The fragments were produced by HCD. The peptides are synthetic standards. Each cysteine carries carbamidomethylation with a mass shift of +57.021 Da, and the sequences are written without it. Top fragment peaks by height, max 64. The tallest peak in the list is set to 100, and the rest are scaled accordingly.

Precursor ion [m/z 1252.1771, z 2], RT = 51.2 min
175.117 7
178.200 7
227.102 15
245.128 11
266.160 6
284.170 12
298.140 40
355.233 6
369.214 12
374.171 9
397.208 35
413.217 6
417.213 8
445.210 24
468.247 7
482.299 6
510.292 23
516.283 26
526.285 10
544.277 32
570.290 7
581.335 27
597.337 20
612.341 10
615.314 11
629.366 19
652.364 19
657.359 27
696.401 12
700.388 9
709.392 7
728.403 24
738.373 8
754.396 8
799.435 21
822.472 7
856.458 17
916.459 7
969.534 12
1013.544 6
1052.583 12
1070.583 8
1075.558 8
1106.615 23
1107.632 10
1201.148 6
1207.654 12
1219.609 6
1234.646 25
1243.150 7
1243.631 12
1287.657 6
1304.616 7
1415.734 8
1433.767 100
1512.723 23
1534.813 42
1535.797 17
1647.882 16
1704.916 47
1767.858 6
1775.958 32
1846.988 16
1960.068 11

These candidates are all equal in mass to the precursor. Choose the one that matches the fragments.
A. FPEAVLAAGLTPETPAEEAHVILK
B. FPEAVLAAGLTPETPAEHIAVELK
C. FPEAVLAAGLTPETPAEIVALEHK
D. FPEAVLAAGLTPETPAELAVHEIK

Choice C (FPEAVLAAGLTPETPAEIVALEHK). Matched b and y ions: 19 for A, 20 for B, 23 for C and 20 for D.

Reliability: firm
Peak identities:
m/z 227.102: internal PE
m/z 245.128: b2
m/z 266.160: y2-H2O
m/z 284.170: y2
m/z 298.140: internal PEA
m/z 355.233: internal AVLA
m/z 369.214: internal GLTP
m/z 374.171: b3
m/z 397.208: internal PEAV
m/z 413.217: y3
m/z 417.213: a4
m/z 445.210: b4
m/z 510.292: internal PEAVL
m/z 516.283: a5
m/z 544.277: b5
m/z 597.337: y5
m/z 629.366: a6
m/z 657.359: b6
m/z 696.401: y6
m/z 728.403: b7
m/z 799.435: b8
m/z 856.458: b9
m/z 969.534: b10
m/z 1052.583: b11-H2O
m/z 1070.583: b11
m/z 1106.615: y10
m/z 1207.654: y11
m/z 1243.150: precursor-H2O²⁺
m/z 1415.734: y13-H2O
m/z 1433.767: y13
m/z 1534.813: y14
m/z 1647.882: y15
m/z 1704.916: y16
m/z 1775.958: y17
m/z 1846.988: y18
m/z 1960.068: y19